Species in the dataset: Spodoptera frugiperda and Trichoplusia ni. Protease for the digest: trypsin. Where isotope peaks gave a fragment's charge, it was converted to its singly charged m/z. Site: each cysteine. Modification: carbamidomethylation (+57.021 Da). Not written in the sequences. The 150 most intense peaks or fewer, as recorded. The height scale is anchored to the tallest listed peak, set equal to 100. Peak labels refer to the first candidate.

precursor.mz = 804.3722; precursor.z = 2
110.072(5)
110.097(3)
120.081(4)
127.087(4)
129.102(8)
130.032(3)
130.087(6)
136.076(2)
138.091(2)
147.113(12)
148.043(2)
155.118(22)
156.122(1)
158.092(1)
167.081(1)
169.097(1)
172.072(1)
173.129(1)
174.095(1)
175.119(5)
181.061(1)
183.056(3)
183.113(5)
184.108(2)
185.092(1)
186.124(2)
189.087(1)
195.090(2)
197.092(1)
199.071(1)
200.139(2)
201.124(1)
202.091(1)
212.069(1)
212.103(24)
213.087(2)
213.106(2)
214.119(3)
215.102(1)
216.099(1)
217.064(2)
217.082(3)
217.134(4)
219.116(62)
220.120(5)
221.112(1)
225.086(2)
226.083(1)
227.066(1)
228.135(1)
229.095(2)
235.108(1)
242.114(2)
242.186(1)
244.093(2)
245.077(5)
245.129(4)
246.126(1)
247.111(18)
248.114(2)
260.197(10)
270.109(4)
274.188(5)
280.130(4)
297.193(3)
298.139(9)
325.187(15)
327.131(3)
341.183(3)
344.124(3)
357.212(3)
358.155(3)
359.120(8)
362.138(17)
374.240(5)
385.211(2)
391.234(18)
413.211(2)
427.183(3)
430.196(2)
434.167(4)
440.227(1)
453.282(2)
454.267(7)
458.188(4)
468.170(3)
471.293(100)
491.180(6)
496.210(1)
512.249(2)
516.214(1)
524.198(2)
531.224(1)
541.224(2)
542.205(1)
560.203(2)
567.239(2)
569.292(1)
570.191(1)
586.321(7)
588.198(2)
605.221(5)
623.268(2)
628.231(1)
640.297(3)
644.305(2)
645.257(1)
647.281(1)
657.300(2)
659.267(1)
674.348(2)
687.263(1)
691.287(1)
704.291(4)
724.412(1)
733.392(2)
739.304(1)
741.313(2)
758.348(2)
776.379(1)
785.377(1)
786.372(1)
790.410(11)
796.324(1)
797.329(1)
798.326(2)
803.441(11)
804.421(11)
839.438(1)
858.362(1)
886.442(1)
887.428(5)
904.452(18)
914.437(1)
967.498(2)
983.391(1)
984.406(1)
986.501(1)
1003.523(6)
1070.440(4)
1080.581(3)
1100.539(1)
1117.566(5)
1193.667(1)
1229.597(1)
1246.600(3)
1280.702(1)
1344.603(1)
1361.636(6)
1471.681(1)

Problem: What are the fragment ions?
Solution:
y1 +K: 147.11
y2 +I: 260.20
y3 +N: 374.24
y4 +P: 471.29
y5 +D: 586.32
y6 +F: 733.39
y7 +G: 790.41
y8 +N: 904.45
y9 +V: 1003.52
y10 +N: 1117.57
y11 +E: 1246.60
y12 +D: 1361.64
b2 +M(ox)V: 247.11
b3 +D: 362.14
b4 +E: 491.18
b5 +N: 605.22
b6 +V: 704.29
y1-H2O: 129.10
y1-NH3: 130.09
y2-H2O: 242.19
y3-NH3: 357.21
y4-H2O: 453.28
y4-NH3: 454.27
y5-NH3: 569.29
y8-H2O: 886.44
y8-NH3: 887.43
y9-NH3: 986.50
y10-NH3: 1100.54
y12-NH3: 1344.60
b2-CH4SO: 183.11
b3-CH4SO: 298.14
b3-H2O: 344.12
b4-CH4SO: 427.18
b5-CH4SO: 541.22
b5-NH3: 588.20
b6-CH4SO: 640.30
b6-NH3: 687.26
a2: 219.12
NG internal: 172.07
PN-CO internal: 184.11
DP-CO internal: 185.09
NV-CO internal: 186.12
NI-CO internal: 200.14
PN internal: 212.10
DP internal: 213.09
NV internal: 214.12
VD internal: 215.10
EN-CO internal: 216.10
DE-CO internal: 217.08
EN-H2O internal: 226.08
DE-H2O internal: 227.07
NI internal: 228.14
EN internal: 244.09
DE internal: 245.08
PNI internal: 325.19
DPN internal: 327.13
DEN internal: 359.12
NGFD internal: 434.17
VDEN internal: 458.19
immonium F: 120.08
PN internal M+1: 213.11
a2 M+1: 220.12
b2 M+1: 248.11

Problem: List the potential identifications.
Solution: M(ox)VDENVNGFDPNIK
Confidence: very high, 99%

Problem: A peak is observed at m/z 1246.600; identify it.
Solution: Identity of m/z 1246.600: y11 - the last 11 residues (ENVNGFDPNIK), charge 1+.